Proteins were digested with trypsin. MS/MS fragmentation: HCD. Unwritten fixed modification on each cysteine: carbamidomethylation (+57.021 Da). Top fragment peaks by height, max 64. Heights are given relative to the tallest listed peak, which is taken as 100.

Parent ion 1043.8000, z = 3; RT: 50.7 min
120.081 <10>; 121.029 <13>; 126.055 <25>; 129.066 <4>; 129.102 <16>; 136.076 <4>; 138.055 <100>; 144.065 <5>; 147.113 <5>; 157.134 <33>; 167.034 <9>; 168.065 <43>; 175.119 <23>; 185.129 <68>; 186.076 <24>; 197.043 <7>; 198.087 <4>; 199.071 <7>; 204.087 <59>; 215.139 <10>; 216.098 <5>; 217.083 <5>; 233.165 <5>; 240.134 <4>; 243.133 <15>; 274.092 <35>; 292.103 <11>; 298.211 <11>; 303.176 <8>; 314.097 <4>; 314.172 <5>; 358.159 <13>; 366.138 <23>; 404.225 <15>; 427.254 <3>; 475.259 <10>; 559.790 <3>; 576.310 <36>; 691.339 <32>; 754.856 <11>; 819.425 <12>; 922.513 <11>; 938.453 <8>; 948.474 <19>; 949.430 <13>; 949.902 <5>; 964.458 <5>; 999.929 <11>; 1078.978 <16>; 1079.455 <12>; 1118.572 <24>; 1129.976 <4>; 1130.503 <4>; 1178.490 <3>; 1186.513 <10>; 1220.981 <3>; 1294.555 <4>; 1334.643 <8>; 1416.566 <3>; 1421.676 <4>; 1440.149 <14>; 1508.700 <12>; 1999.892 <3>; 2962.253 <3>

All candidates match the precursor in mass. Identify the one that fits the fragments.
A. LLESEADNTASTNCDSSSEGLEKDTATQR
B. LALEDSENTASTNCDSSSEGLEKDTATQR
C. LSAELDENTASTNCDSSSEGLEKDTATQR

Answer: B (LALEDSENTASTNCDSSSEGLEKDTATQR).

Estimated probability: 99%
Marked peaks:
a2	157.134
y1	175.119
b2	185.129
internal-NT-18	198.087
internal-SE-18	199.071
internal-LE-28	215.139
internal-NT	216.098
internal-SE	217.083
internal-LE	243.133
b3	298.211
y2	303.176
internal-ALE	314.172
internal-LED	358.159
y3	404.225
b4	427.254
y4	475.259
y10^2	559.790
y5	576.310
y6	691.339
y14^2	754.856
y7	819.425
y8	948.474
y17^2	949.430
y18^2	999.929
y20^2	1078.978
y10	1118.572
y22^2	1186.513
y24^2	1294.555
y12	1334.643
y26^2	1416.566
y13	1421.676
y14	1508.700